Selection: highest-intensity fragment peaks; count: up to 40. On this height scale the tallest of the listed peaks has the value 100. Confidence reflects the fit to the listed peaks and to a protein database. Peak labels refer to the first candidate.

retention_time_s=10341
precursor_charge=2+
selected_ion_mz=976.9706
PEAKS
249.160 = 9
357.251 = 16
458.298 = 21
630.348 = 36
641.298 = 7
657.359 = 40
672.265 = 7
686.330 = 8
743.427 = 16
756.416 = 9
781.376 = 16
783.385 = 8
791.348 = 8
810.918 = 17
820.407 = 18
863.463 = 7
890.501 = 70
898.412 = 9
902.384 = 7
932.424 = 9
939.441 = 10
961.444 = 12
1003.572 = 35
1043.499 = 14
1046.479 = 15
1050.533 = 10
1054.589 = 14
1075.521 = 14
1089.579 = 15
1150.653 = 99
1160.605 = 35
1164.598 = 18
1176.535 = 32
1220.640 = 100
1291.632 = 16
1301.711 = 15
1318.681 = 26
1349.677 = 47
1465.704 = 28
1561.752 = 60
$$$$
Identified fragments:
y_3 357.251
y_4 458.298
y_6 630.348
y_7 743.427
y_8 890.501
y_9 1003.572
y_11 1220.640
y_12 1349.677
y_14 1561.752
y_14^2 781.376
a_2 249.160
internal PDEGC(+57.02)I 672.265
Candidates, best first:
  LYDPDEGC(+57.02)IFIGDTPIK, probability 99%
Formula: C88H133N19O29S
Precursor mass error: +1.5 ppm
Intensity explained: 45%
Backbone bonds with an ion: 9 of 16
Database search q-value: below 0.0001
Precursor neutral mass: 1951.927 Da
Residues whose order the peaks leave open: L1-D3, P4-D5, G7-C8, G12-D13, P15-K17

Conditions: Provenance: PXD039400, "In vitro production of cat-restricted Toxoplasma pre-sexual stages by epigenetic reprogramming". The study's record names Homo sapiens and Toxoplasma gondii RH. Sample details: strain: RH AP2XII-1 mAID / AP2XI-2 mAID; material: infected human foreskin fibroblast cells; genotype: AP2XII-1 and AP2XI-2 conditional double knockdown (auxin-inducible degron); treatment: indole-3-acetic acid (AP2 depletion); time: 48 h; medium: DMEM with 10% fetal bovine serum. Proteolysis: trypsin. MS instrument: Q Exactive HF.